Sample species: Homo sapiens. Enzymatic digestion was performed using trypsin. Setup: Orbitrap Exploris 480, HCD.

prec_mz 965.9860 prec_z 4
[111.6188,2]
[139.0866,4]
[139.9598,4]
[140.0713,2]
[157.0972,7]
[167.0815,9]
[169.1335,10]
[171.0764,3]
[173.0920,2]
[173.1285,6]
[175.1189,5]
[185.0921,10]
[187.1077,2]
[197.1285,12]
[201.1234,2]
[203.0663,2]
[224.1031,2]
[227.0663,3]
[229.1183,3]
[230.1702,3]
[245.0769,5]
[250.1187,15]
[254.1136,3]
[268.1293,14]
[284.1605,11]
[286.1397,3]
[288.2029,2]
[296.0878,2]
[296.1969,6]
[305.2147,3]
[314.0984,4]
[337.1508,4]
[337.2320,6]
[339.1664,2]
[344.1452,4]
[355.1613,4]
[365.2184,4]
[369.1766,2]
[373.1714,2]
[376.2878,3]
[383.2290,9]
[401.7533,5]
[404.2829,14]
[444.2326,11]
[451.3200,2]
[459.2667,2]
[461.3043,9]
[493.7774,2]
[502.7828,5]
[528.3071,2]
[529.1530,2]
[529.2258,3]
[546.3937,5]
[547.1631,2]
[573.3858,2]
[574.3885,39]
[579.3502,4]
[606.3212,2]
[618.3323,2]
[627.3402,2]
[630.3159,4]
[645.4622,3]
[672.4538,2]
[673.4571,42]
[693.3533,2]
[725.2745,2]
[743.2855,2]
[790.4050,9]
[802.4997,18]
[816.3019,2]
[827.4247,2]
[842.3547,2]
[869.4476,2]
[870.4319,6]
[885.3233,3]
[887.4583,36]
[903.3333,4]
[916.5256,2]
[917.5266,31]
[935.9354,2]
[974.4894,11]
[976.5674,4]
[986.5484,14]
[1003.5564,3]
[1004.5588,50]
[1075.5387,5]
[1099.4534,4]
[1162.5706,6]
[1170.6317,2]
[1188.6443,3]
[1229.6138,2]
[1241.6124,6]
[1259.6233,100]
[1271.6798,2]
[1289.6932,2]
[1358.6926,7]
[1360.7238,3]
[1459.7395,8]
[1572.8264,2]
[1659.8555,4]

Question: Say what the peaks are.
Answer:
175.1189 y1
606.3212 y6
693.3533 y7
790.4050 y8
887.4583 y9
444.2326 y9²⁺
974.4894 y10
1075.5387 y11
1162.5706 y12
1259.6233 y13
630.3159 y13²⁺
1358.6926 y14
1459.7395 y15
1572.8264 y16
1659.8555 y17
404.2829 b1
461.3043 b2
574.3885 b3
673.4571 b4
802.4997 b5
917.5266 b6
1004.5588 b7
1188.6443 b9
1289.6932 b10
1360.7238 b11
869.4476 y9-H2O
870.4319 y9-NH3
1241.6124 y13-H2O
986.5484 b7-H2O
1170.6317 b9-H2O
1271.6798 b10-H2O
376.2878 a1
546.3937 a3
645.4622 a4
976.5674 a7
157.0972 internal SP-CO
167.0815 internal SP-H2O
169.1335 internal PV-CO
173.0920 internal TA
173.1285 internal SL-CO
185.0921 internal SP
187.1077 internal VS
197.1285 internal PV
201.1234 internal SL
203.0663 internal DS
227.0663 internal ED-H2O
229.1183 internal VE
245.0769 internal ED
268.1293 internal PST-H2O
284.1605 internal SPV
286.1397 internal PST
296.1969 internal PVV
344.1452 internal VED
369.1766 internal SPPS
373.1714 internal SPST
383.2290 internal SPVV
529.2258 internal PSTAGD
305.2147 intact tag

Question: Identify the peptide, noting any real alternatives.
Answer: (+304.21)-VGLVEDSPSTAGDGDDSPVVSLTVPSTSPPSSSGLSR, high, 99%

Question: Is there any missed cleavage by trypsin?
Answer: None were missed.

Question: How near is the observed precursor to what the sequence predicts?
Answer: We calculate m/z 965.9857, so the error is +0.3 ppm.

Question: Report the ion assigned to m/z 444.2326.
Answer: m/z 444.2326 is assigned as y9²⁺, that is, the last 9 residues (PPSSSGLSR), charge 2+.